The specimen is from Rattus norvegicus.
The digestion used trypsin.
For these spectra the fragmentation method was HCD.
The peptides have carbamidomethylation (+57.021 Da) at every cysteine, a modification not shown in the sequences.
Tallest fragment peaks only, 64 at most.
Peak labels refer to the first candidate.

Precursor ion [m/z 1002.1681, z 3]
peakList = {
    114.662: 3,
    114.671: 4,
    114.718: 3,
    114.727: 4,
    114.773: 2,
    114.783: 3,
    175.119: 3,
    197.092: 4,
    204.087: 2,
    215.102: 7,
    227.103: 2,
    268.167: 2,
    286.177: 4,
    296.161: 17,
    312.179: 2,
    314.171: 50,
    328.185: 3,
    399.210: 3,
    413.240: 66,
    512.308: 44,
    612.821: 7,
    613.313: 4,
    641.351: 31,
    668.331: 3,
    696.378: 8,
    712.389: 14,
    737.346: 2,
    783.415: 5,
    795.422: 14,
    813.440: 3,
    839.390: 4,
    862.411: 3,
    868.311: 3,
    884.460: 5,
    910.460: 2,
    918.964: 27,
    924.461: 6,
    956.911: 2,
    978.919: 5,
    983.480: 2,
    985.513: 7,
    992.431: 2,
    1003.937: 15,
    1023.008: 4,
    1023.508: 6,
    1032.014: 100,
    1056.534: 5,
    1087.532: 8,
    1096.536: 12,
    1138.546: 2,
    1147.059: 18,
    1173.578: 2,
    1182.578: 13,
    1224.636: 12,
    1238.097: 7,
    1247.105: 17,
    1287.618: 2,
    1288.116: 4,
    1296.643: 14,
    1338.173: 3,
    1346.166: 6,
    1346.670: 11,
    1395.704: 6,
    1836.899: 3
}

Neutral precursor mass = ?
The calculation (m/z − 1.00728) × 3 returns 3003.482 Da.

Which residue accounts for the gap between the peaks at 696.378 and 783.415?
Measured gap 87.037 versus residue mass 87.032: a match to serine (S).

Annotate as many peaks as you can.
mz,ion
175.119,y1 +R
312.179,y2 +H
399.210,y3 +S
696.378,y6 +PSL
783.415,y7 +S
884.460,y8 +T
985.513,y9 +T
1056.534,y10 +A
1224.636,y12 +PA
612.821,y12 2+
1395.704,y14 +GN
918.964,y19 2+
983.480,y20 2+ +E
1032.014,y21 2+ +P
1096.536,y22 2+ +E
1147.059,y23 2+ +T
1182.578,y24 2+ +A
1247.105,y25 2+ +E
1296.643,y26 2+ +V
1346.166,y27 2+ +V
215.102,b2 +(ac)-AT
314.171,b3 +V
413.240,b4 +V
512.308,b5 +V
641.351,b6 +E
712.389,b7 +A
813.440,b8 +T
910.460,y19-NH3 2+
1023.008,y21-H2O 2+
1023.508,y21-NH3 2+
1087.532,y22-H2O 2+
1138.546,y23-NH3 2+
1173.578,y24-H2O 2+
1238.097,y25-H2O 2+
1287.618,y26-H2O 2+
1288.116,y26-NH3 2+
197.092,b2-H2O
296.161,b3-H2O
795.422,b8-H2O
924.461,b9-H2O
286.177,a3
227.103,internal-EP
328.185,internal-VVE
1346.670,y27 2+ iso1

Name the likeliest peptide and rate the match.
(ac)-ATVVVEATEPEPSGSIGNPAATTSPSLSHR [confident]

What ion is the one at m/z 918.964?
At m/z 918.964: y19 2+, corresponding to the last 19 residues (PSGSIGNPAATTSPSLSHR), charge 2+.